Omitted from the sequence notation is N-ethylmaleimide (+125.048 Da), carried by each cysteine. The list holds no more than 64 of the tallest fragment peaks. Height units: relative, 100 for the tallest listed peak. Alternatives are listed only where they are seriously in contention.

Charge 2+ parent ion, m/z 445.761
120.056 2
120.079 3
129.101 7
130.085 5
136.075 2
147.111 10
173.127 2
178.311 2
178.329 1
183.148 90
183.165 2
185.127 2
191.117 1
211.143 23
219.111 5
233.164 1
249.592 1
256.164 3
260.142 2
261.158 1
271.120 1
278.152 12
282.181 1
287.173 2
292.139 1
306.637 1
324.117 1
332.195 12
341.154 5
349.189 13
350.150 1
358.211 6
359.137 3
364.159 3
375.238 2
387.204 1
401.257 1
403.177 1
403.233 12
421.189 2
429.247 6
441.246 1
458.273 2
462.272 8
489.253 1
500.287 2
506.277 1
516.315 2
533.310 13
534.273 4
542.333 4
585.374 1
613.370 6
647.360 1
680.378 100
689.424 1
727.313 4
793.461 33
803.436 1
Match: PIFALAMK
How sure: secure
Modified residues: none
Matched intensity: 87%
Bond coverage: 7 of 7
Residues the ladder does not order: none
Peaks accounted for:
120.079 → imm(F)
129.101 → y1-H2O
130.085 → y1-NH3
147.111 → y1
183.148 → a2
185.127 → int(AL)
191.117 → int(FA-CO)
211.143 → b2
219.111 → int(FA)
233.164 → int(IF-CO)
256.164 → int(ALA)
260.142 → y2-H2O
261.158 → int(IF)
278.152 → y2
332.195 → int(IFA)
349.189 → y3
358.211 → b3
387.204 → int(ALAM)
403.233 → int(FALA)
429.247 → b4
462.272 → y4
533.310 → y5
542.333 → b5
585.374 → a6
613.370 → b6
680.378 → y6
793.461 → y7

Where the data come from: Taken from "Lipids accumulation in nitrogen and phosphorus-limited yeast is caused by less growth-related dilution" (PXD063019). The study's record names Yarrowia lipolytica and Rhodotorula toruloides. Conditions of this sample: strain: IFO0880; material: cells; method: label-free data-dependent acquisition, Orbitrap Fusion Lumos. Peptides were generated by digestion with trypsin. Fragmentation type: HCD.